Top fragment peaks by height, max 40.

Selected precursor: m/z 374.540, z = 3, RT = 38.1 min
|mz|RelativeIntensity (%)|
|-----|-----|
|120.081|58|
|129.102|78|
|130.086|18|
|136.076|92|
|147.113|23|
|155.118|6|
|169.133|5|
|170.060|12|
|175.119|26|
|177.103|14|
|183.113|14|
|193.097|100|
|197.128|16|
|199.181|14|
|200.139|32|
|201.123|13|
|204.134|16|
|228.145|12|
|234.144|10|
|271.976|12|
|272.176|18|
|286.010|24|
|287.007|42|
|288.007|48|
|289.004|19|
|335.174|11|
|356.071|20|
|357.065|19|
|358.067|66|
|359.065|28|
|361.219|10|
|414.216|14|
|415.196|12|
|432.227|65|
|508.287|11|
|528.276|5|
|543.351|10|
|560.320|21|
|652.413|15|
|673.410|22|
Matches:
1) GYN(deam)LLKPMGK 95%
2) GYNLLKPMGK at M+1 5%
Either deamidation, or the instrument picked a heavier isotope.
Molecular formula: C51H84N12O14S; Explained intensity: 45%; Bond coverage: 6 of 9; Source protein: Synaptic vesicle membrane protein VAT-1 homolog (VAT1, Q99536); Location: 272-281; Order not fixed by the main ion series: G1-L4
Fragment matches (top candidate): a2+ 193.097, Y immonium 136.076, y1-H2O+ 129.102, y4+ 432.227, y1+ 147.113, y6+ 673.410, y5+ 560.320, y1-NH3+ 130.086, y2+ 204.134, y4-H2O+ 414.216, y4-NH3+ 415.196, y3+ 335.174

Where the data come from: Taxonomy: Homo sapiens. Enzyme used for proteolysis: trypsin. Fragmentation mode: HCD.